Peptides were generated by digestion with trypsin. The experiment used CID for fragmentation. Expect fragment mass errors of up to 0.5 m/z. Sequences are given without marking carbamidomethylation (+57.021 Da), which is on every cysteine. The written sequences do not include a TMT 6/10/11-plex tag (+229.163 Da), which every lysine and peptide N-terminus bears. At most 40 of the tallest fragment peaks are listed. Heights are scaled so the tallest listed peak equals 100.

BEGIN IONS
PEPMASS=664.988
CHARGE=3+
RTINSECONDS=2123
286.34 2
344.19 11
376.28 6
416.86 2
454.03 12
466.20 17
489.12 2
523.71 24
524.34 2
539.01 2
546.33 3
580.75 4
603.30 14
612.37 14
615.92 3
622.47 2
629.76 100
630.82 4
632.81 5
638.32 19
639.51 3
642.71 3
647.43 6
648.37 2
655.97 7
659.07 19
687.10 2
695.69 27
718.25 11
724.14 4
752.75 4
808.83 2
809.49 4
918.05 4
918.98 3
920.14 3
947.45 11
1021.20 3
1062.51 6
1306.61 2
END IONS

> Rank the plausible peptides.
RGEDEDDNDDGGLK (0.99)

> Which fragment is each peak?
344.19 b4++ | 376.28 y1 | 466.20 b6++ | 523.71 b7++ | 546.33 y3 | 603.30 y4 | 629.76 b9-H2O++ or b9-NH3++ | 638.32 b9++ | 659.07 parent-H2O+++ | 695.69 b10++ | 718.25 y5 | 724.14 b11++ | 752.75 b12++ | 809.49 b13++ | 947.45 y7 | 1062.51 y8 | 1306.61 y10

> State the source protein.
Chromodomain-helicase-DNA-binding protein 5 (Chd5, A2A8L1), residues 119 to 132.